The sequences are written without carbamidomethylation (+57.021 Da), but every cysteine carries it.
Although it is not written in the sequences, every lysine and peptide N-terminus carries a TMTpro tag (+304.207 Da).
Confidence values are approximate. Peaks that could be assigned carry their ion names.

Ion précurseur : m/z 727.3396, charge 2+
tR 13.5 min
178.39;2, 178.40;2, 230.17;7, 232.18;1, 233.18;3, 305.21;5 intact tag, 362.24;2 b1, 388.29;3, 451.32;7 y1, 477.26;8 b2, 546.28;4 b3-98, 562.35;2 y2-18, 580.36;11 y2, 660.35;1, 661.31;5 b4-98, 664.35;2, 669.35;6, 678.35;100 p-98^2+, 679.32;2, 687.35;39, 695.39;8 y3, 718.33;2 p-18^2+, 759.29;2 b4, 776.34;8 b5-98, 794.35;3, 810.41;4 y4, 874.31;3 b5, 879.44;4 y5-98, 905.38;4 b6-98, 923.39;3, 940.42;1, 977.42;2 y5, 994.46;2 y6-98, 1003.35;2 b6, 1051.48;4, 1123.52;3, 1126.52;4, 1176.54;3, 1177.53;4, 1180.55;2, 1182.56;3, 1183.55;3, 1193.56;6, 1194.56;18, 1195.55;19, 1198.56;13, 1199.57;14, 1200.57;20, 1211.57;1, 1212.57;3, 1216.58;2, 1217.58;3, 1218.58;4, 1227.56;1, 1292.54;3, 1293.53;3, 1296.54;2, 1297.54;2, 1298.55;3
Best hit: GDS[Phospho]DDEK
ID confidence: very strong, 99%
PTMs: phosphorylation on S3
Calculated mass: 1452.6631 Da
Precursor mass error: +1.1 ppm
Backbone bonds with an ion: 6 of 6
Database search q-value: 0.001
Source protein: Apoptotic chromatin condensation inducer in the nucleus (ACIN1, Q9UKV3)
Observed mass: 1452.665 Da
Order taken from the database: none

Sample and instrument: The sample was prepared from Homo sapiens. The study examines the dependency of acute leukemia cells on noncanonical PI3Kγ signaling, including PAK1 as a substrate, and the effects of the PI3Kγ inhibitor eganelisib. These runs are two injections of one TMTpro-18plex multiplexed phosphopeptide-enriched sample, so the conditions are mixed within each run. Sample details: extract: phosphopeptide enrichment (Fe-NTA). Peptides were produced with trypsin as the protease. MS/MS on Orbitrap Fusion Lumos, fragmentation by HCD.